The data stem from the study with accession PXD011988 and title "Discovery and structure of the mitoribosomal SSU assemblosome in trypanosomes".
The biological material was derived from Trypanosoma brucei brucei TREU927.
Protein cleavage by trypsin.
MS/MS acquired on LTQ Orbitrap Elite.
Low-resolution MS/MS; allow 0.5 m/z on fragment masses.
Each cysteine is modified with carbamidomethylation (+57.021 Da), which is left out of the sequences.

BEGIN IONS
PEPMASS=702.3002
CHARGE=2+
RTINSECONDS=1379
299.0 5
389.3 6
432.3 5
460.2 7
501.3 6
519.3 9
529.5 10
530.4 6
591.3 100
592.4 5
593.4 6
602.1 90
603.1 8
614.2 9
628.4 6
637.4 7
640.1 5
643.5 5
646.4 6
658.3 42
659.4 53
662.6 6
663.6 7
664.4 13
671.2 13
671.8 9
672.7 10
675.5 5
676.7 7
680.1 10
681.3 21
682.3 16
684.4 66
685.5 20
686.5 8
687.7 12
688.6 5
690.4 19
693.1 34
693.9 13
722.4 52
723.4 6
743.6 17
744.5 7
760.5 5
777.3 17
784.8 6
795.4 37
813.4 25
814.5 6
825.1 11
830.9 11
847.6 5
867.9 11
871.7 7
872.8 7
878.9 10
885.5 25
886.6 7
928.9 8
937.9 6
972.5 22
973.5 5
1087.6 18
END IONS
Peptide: GTSADSYMPMTSR
Assignment confidence: probable, 90%
Elemental formula: C56H90N16O22S2 | Precursor mass error: +0.1 ppm | Matched intensity: 36% | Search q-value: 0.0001 | Organism: Trypanosoma brucei | Neutral mass: 1402.586 Da | Order not shown by the fragments: G1-A4, P9-R13
Peak identities: b5 432.3; b6-H2O 501.3; b6 519.3; y5 591.3; y5 iso1 592.4; precursor-H2O^2 693.1; y6 722.4; y6 iso1 723.4; b8-H2O 795.4; b8 813.4; b8 iso1 814.5; y7 885.5; y7 iso1 886.6; y8 972.5; y8 iso1 973.5; y9 1087.6